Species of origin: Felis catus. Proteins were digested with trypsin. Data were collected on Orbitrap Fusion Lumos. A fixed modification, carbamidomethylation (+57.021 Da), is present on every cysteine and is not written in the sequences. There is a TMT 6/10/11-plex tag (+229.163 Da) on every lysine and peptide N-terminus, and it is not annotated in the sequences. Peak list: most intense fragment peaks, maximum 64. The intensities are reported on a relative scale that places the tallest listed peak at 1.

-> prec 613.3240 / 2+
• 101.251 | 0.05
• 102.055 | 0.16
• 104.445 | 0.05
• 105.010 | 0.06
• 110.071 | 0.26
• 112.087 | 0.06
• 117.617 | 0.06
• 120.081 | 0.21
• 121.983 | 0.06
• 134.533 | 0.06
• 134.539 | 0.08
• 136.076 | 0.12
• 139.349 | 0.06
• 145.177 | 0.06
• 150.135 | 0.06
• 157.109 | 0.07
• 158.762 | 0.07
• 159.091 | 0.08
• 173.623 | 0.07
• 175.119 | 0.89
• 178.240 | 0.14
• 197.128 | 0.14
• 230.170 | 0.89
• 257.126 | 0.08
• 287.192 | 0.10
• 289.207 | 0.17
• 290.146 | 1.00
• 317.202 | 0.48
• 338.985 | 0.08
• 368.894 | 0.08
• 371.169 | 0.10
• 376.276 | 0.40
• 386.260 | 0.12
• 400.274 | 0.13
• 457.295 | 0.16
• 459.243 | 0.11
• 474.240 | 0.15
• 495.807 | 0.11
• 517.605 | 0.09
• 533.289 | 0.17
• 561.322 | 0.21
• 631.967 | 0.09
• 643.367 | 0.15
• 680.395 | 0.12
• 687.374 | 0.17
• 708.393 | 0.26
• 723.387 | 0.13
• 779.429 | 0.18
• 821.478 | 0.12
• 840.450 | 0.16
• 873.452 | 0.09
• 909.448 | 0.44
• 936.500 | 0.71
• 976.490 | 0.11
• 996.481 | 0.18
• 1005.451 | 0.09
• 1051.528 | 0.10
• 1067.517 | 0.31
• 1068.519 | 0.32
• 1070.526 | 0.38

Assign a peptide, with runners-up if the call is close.
1) SPFFLDDR	firm, 99%

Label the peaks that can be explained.
175.119	y1
290.146	y2
909.448	y7
317.202	b1
561.322	b3
708.393	b4
821.478	b5
936.500	b6
1051.528	b7
157.109	y1-H2O
289.207	a1
386.260	a2
680.395	a4
112.087	imm R-NH3
120.081	imm F
230.170	intact tag